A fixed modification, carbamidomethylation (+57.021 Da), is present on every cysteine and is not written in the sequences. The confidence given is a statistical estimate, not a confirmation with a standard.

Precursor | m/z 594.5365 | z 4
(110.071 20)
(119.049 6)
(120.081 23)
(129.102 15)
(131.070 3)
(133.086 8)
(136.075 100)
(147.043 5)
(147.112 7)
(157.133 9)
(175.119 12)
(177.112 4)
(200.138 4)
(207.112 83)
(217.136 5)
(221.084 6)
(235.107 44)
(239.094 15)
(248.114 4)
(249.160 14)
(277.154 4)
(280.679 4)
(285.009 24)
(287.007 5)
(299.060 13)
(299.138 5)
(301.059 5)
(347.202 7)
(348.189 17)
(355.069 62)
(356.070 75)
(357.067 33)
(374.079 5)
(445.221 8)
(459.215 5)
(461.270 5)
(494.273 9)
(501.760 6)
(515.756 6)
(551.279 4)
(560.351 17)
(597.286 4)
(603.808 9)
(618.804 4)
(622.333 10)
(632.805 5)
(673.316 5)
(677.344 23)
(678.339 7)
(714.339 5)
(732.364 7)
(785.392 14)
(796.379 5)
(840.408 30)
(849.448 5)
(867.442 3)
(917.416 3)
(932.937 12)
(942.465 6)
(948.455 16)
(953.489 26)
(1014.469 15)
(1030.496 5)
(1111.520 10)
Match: YAIYAYREPHYYYQFTAR
Posterior probability: 0.99
Molecular formula: C115H151N27O29; Precursor mass error: -0.1 ppm; Matched intensity: 47%; Bonds covered: 11 of 17; Protein match: Zona pellucida-binding protein 1 (ZPBP, Q9BS86); Residues: 159-176; Stretches of unproven order: Y1-A2, A5-E8, P9-H10, T16-A17
Fragment annotation: 110.071 imm H | 120.081 imm F | 136.075 imm Y | 175.119 y1 | 207.112 a2 | 235.107 b2 | 249.160 IY-CO internal | 277.154 IY internal | 347.202 y3 | 348.189 b3 | 494.273 y4 | 515.756 b8²⁺ | 622.333 y5 | 632.805 b10²⁺ | 673.316 y10²⁺ | 714.339 b11²⁺ | 785.392 y6 | 932.937 y14²⁺ | 948.455 y7 | 1014.469 y15²⁺ | 1030.496 b8 | 1111.520 y8

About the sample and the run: The sample under study is from Homo sapiens. The sample: material: ejaculated spermatozoa. The enzyme used for digestion was trypsin. Fragmentation was carried out by HCD.